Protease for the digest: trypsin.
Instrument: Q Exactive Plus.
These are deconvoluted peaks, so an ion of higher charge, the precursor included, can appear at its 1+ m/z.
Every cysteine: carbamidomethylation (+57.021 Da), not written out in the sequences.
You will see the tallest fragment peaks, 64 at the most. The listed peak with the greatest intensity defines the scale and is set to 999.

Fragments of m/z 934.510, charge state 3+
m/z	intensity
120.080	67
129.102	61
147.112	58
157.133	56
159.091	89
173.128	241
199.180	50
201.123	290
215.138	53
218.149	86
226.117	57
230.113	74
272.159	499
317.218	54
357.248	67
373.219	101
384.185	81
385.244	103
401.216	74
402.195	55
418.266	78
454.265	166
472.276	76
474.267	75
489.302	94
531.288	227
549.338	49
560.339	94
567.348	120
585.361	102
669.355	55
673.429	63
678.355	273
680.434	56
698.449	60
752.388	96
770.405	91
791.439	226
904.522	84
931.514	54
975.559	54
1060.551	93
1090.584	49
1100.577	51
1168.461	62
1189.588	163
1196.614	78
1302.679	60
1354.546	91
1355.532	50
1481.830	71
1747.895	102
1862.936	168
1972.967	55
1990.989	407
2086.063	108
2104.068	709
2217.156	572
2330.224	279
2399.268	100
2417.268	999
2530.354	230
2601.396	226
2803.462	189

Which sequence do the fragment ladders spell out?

The 3+ precursor at m/z 934.510 corresponds to a neutral mass of 2800.508 Da.

y ladder (C-terminus first), start = water + proton (19.018):
y1 147.112: +128.094 = K
y2 218.149: +71.037 = A
y3 317.218: +99.069 = V
y4 418.266: +101.048 = T
y5 489.302: +71.036 = A
y6 560.339: +71.037 = A
y7 673.429: +113.090 = L/I
y9 931.514: +258.085 = tentatively E + E
y10 1060.551: +129.037 = E
y11 1189.588: +129.037 = E
y12 1302.679: +113.091 = L/I
y 1747.895: +445.216 = a stretch that the mass alone does not identify
y 1862.936: +115.041 = D
y 1990.989: +128.053 = Q
y 2104.068: +113.079 = L/I
y 2217.156: +113.088 = L/I
y 2330.224: +113.068 = L/I
y 2417.268: +87.044 = S
y 2530.354: +113.086 = L/I
y 2601.396: +71.042 = A
Last y -> MH+ (whole peptide): 200.12 = a gap, perhaps L/I + S, or T + V

b series, read from the N-terminus, beginning at a proton (1.007):
b2 201.123: +200.116 = a gap, perhaps L/I + S, or T + V
b3 272.159: +71.036 = A
b4 385.244: +113.085 = L/I
b5 472.276: +87.032 = S
b6 585.361: +113.085 = L/I
b7 698.449: +113.088 = L/I

These singly charged ions give only part of the sequence: [200.116 Da]ALSLLLQD[445.216 Da]LEE[258.085 Da]LAATVAK. I and L are not distinguished.

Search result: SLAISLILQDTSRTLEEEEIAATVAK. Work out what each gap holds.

SL accounts for the 200.116 gap (calc. 200.116).
TSRT accounts for the 445.216 gap (calc. 445.228).
EE accounts for the 258.085 gap (calc. 258.085).
Peptide mass: 2800.507 Da (calculated).

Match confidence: 99%
Peak assignments:
y1+ 147.112
y2+ 218.149
y3+ 317.218
y4+ 418.266
y5+ 489.302
y6+ 560.339
y7+ 673.429
y9+ 931.514
y10+ 1060.551
y11+ 1189.588
y12+ 1302.679
y16+ 1747.895
y17+ 1862.936
y18+ 1990.989
y19+ 2104.068
y20+ 2217.156
y21+ 2330.224
y22+ 2417.268
y23+ 2530.354
y24+ 2601.396
b2+ 201.123
b3+ 272.159
b4+ 385.244
b5+ 472.276
b6+ 585.361
b7+ 698.449
y1-H2O+ 129.102
y18-H2O+ 1972.967
y19-H2O+ 2086.063
y20-NH3++ 1100.577
y22-H2O+ 2399.268
b5-H2O+ 454.265
b6-H2O+ 567.348
b7-H2O+ 680.434
b14-H2O+ 1481.830
a2+ 173.128
a4+ 357.248
TL internal 215.138